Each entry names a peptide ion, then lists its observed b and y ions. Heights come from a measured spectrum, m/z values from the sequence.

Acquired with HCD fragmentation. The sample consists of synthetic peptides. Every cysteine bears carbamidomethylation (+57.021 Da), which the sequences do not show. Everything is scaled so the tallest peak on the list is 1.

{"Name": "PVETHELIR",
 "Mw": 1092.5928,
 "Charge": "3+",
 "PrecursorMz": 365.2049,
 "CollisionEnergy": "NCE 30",
 "mz_values": [897.479,768.436,667.389,564.278,530.330,498.777,449.243,427.219,401.287,384.722,347.164,334.198,326.171,288.203,282.642,197.128,175.119],
 "intensity_values": [0.130,0.400,0.350,0.020,1.000,0.190,0.140,0.040,0.550,0.420,0.020,0.710,0.090,0.210,0.070,0.270,0.430],
 "annotation": ["y7+","y6+","y5+","b5+","y4+","y8++","y7++","b4+","y3+","y6++","b6++","y5++","b3+","y2+","b5++","b2+","y1+"]}

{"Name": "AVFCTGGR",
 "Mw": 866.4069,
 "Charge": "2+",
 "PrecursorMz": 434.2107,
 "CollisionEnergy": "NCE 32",
 "mz_values": [796.377,697.309,550.240,390.210,349.158,318.181,289.162,275.624,232.140,175.119,171.113],
 "intensity_values": [0.020,1.000,0.600,0.550,0.080,0.010,0.130,0.050,0.010,0.090,0.220],
 "annotation": ["y7+","y6+","y5+","y4+","y6++","b3+","y3+","y5++","y2+","y1+","b2+"]}

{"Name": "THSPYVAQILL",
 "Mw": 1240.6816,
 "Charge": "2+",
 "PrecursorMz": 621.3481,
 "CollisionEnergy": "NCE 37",
 "mz_values": [997.510,884.426,756.367,685.330,586.262,499.259,378.687,343.169,326.146,245.186,239.114,132.102],
 "intensity_values": [0.250,1.000,0.480,0.680,0.360,0.030,0.200,0.090,0.340,0.400,0.270,0.080],
 "annotation": ["b9+","b8+","b7+","b6+","b5+","b9++","b7++","b6++","b3+","y2+","b2+","y1+"]}

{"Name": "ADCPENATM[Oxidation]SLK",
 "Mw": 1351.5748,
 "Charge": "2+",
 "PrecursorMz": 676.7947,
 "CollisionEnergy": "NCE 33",
 "mz_values": [1166.518,1006.487,909.435,780.392,666.349,595.312,583.763,503.747,494.264,347.229,347.102,260.197,187.071,147.113],
 "intensity_values": [0.043,1.000,0.192,0.319,0.192,0.234,0.383,0.511,0.106,0.149,0.532,0.064,0.277,0.234],
 "annotation": ["y10+","y9+","y8+","y7+","y6+","y5+","y10++","y9++","y4+","y3+","b3+","y2+","b2+","y1+"]}

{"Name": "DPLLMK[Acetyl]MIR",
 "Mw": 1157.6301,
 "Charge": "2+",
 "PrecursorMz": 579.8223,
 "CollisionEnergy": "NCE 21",
 "mz_values": [984.526,946.558,871.442,833.474,740.401,720.390,589.349,570.296,522.309,473.782,439.255,419.243,417.240,360.698,326.171,288.203,213.087,175.119],
 "intensity_values": [0.130,0.160,0.100,0.590,0.100,1.000,0.300,0.150,0.210,0.160,0.490,0.130,0.040,0.020,0.580,0.130,0.110,0.170],
 "annotation": ["b8+","y7+","b7+","y6+","b6+","y5+","y4+","b5+","y8++","y7++","b4+","y3+","y6++","y5++","b3+","y2+","b2+","y1+"]}

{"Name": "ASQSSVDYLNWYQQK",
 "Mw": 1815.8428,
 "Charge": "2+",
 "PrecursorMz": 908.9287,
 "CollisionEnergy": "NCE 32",
 "mz_values": [1530.722,1443.690,1356.658,1257.590,1251.564,1142.563,979.500,951.442,866.416,838.358,752.373,675.294,566.293,560.267,461.199,403.230,374.167,287.135,275.171,159.076,147.113],
 "intensity_values": [0.380,0.360,0.390,0.980,0.020,0.520,0.580,0.020,0.890,0.090,0.540,0.130,1.000,0.100,0.070,0.390,0.220,0.210,0.270,0.140,0.130],
 "annotation": ["y12+","y11+","y10+","y9+","b11+","y8+","y7+","b9+","y6+","b8+","y5+","b7+","y4+","b6+","b5+","y3+","b4+","b3+","y2+","b2+","y1+"]}

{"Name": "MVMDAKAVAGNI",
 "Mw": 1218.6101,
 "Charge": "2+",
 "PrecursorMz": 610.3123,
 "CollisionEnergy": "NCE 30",
 "mz_values": [1088.523,989.508,917.458,858.468,846.421,747.353,743.441,676.316,672.404,548.221,544.309,477.184,473.272,374.203,303.166,246.145,231.116,132.102],
 "intensity_values": [0.160,0.800,0.080,0.370,0.190,0.170,0.180,0.050,0.130,0.070,0.130,0.060,0.070,0.070,0.070,0.180,1.000,0.230],
 "annotation": ["b11+","y10+","b9+","y9+","b8+","b7+","y8+","b6+","y7+","b5+","y6+","b4+","y5+","y4+","y3+","y2+","b2+","y1+"]}

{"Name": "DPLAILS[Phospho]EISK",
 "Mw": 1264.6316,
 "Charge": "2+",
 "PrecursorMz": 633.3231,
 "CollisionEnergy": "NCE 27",
 "mz_values": [1053.559,1032.501,940.475,869.438,756.354,643.270,623.376,575.810,510.292,476.271,397.208,347.229,326.171,234.145,213.087,147.113],
 "intensity_values": [0.220,0.050,0.690,0.580,0.160,0.210,0.120,0.150,0.380,0.040,1.000,0.070,0.780,0.210,0.300,0.160],
 "annotation": ["y9+","b9+","y8+","y7+","y6+","y5+","b6+","y10++","b5+","y4+","b4+","y3+","b3+","y2+","b2+","y1+"]}

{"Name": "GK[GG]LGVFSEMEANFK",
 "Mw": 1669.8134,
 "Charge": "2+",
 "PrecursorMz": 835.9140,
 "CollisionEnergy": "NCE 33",
 "mz_values": [1371.661,1258.577,1201.556,1102.487,955.419,868.387,739.344,716.409,608.304,569.341,479.261,470.272,413.251,408.224,300.167,294.181,147.113],
 "intensity_values": [0.680,1.000,0.170,0.970,0.450,0.170,0.230,0.090,0.220,0.250,0.360,0.080,0.510,0.220,0.500,0.120,0.120],
 "annotation": ["y12+","y11+","y10+","y9+","y8+","y7+","y6+","b6+","y5+","b5+","y4+","b4+","b3+","y3+","b2+","y2+","y1+"]}

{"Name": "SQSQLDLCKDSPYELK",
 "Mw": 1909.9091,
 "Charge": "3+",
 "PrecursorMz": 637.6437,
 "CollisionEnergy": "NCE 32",
 "mz_values": [1480.735,1367.651,1252.624,1139.540,979.509,851.415,848.417,804.901,740.871,736.388,684.329,649.356,626.816,588.272,570.274,552.303,490.258,389.239,325.181,303.130,260.197,216.098,147.113],
 "intensity_values": [0.050,0.070,0.070,0.140,0.150,0.220,0.890,0.110,0.270,0.250,0.200,0.180,0.170,0.020,0.130,0.070,0.040,0.070,0.030,0.060,0.310,1.000,0.340],
 "annotation": ["y12+","y11+","y10+","y9+","y8+","y7+","y14++","y13++","y12++","y6+","y11++","y5+","y10++","b10++","y9++","y4+","y8++","y3+","y5++","b3+","y2+","b2+","y1+"]}

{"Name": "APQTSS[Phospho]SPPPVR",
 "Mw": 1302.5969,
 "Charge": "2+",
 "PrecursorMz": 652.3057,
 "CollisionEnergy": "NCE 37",
 "mz_values": [819.376,616.787,565.346,468.293,398.203,371.240,297.156,175.119,169.097],
 "intensity_values": [0.110,0.090,1.000,0.350,0.150,0.190,0.150,0.700,0.260],
 "annotation": ["y7+","y11++","y5+","y4+","b4+","y3+","b3+","y1+","b2+"]}

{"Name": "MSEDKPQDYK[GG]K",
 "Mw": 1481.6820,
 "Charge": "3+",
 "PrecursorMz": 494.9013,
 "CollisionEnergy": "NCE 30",
 "mz_values": [1135.574,1020.547,892.452,795.400,676.328,667.341,632.812,568.291,552.314,510.777,446.730,389.251,219.080,147.113],
 "intensity_values": [0.010,0.010,0.360,0.010,1.000,0.070,0.170,0.130,0.070,0.080,0.040,0.030,0.050,0.040],
 "annotation": ["y8+","y7+","y6+","y5+","y10++","y4+","y9++","y8++","y3+","y7++","y6++","y2+","b2+","y1+"]}